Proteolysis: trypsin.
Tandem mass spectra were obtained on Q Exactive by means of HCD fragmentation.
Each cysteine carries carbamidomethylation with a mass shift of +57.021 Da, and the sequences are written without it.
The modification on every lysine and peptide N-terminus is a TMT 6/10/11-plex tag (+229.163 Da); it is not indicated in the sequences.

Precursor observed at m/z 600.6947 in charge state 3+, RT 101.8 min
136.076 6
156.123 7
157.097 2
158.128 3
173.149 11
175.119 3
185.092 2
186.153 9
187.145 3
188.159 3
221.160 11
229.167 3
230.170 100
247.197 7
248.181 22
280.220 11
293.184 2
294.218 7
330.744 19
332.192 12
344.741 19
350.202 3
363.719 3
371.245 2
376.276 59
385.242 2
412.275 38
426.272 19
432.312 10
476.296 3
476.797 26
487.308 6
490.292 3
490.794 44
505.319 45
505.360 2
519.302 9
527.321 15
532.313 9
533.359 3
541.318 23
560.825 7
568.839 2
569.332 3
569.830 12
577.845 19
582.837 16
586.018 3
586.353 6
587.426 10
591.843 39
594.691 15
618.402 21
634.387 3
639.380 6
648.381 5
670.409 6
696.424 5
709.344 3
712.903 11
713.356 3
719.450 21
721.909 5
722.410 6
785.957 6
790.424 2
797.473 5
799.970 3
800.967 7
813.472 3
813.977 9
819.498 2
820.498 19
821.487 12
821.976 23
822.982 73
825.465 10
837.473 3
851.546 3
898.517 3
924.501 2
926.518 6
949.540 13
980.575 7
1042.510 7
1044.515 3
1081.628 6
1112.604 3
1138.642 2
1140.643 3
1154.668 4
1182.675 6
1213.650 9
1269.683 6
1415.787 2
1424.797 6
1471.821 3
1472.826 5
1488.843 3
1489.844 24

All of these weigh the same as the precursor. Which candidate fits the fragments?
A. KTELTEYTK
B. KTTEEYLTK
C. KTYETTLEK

C, KTYETTLEK. Matched b and y fragment ions: 8 for A, 8 for B and 22 for C.

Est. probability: 99%
Fragment matches: 376.276 (y1); 505.319 (y2); 618.402 (y3); 719.450 (y4); 820.498 (y5); 949.540 (y6); 1112.604 (y7); 1213.650 (y8); 587.426 (b1); 294.218 (b1^2); 344.741 (b2^2); 851.546 (b3); 426.272 (b3^2); 980.575 (b4); 490.794 (b4^2); 1081.628 (b5); 541.318 (b5^2); 1182.675 (b6); 591.843 (b6^2); 648.381 (b7^2); 1424.797 (b8); 712.903 (b8^2); 487.308 (y2-H2O); 532.313 (b5-H2O^2); 582.837 (b6-H2O^2); 639.380 (b7-H2O^2); 594.691 (parent-H2O^3); 136.076 (imm Y); 230.170 (intact tag)